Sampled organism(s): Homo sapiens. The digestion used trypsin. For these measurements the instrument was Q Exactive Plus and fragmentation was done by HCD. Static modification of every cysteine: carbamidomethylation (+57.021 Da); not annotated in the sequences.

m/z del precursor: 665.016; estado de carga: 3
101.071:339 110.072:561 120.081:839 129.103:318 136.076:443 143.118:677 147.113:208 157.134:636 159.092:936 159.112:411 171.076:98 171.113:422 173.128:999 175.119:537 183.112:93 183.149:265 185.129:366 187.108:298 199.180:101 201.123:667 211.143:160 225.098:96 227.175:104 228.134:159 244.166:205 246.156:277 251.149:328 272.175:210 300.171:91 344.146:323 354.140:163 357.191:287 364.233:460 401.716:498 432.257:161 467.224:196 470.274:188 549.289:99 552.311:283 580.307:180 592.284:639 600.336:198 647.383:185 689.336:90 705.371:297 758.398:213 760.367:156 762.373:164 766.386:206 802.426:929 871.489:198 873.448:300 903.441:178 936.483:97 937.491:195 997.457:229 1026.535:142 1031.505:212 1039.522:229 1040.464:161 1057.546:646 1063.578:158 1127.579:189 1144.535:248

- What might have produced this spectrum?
  AVWLISHEPGTPLCGTVR
Conf.: 99%

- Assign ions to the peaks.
  - imm H, 110.072
- a2, 143.118
- imm W, 159.092
- b2, 171.113
- y1, 175.119
- int(SHE), 354.140
- b3, 357.191
- y7++, 401.716
- y4, 432.257
- int(ISHE), 467.224
- b4, 470.274
- y5, 592.284
- y6, 705.371
- y7, 802.426
- b8, 936.483
- y10-H2O, 1039.522
- y10, 1057.546

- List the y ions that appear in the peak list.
  y1, y4, y5, y6, y7 and y10.

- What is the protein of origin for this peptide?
  AP-5 complex subunit mu-1 (AP5M1, Q9H0R1), residues 5 to 22.

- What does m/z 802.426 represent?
  What appears at m/z 802.426 is y7, namely the last 7 residues (PLCGTVR), charge 1+.